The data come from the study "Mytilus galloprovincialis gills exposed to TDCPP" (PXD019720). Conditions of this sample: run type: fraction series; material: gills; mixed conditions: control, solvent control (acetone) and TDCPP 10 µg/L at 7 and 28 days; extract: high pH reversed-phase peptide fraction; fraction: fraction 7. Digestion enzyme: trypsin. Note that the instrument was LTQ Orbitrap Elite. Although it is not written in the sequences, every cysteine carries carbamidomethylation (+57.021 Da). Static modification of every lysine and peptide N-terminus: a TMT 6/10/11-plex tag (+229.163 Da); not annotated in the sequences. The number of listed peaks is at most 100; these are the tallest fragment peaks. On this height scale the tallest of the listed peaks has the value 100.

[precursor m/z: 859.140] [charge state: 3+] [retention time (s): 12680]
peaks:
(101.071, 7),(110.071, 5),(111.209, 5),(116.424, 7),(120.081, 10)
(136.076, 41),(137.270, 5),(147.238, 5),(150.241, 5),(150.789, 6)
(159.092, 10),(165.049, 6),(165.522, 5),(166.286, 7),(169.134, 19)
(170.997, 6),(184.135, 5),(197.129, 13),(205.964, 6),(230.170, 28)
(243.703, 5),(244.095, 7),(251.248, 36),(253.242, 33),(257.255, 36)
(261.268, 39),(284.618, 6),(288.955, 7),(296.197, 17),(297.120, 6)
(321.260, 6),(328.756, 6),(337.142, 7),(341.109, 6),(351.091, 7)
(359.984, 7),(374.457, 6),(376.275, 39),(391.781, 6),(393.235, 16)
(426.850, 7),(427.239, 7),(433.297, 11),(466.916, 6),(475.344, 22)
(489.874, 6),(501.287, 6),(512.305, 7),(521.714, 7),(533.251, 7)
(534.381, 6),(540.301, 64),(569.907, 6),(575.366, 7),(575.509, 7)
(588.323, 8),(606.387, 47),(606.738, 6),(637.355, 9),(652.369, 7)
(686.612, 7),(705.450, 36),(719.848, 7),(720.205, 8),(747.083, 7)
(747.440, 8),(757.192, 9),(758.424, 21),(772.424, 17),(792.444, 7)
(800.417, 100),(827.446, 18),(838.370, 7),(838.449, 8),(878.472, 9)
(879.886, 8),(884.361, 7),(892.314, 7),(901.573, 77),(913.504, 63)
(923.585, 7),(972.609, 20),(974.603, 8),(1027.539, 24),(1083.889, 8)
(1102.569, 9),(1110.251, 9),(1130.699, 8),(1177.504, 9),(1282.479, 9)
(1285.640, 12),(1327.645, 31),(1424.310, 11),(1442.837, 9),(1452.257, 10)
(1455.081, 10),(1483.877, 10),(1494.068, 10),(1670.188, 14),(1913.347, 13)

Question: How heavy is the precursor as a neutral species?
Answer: 2574.398 Da = 3 × (m/z − 1.00728).

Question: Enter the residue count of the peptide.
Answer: The peptide has 18 residues.

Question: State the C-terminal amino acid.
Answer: Lysine (K)

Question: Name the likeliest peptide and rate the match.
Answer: YFPYLNQDGYLAPVVMVK
Probability correct: 99%
Alternatives: none

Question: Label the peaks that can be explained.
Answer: 376.275: y1 | 475.344: y2 | 606.387: y3 | 705.450: y4 | 901.573: y6 | 972.609: y7 | 393.235: b1 | 540.301: b2 | 637.355: b3 | 800.417: b4 | 913.504: b5 | 1027.539: b6 | 1327.645: b9 | 512.305: a2 | 772.424: a4 | 169.134: internal-PV-CO | 197.129: internal-PV | 244.095: internal-QD | 296.197: internal-PVV | 427.239: internal-PVVM | 101.071: Q immonium | 120.081: F immonium | 136.076: Y immonium | 230.170: whole tag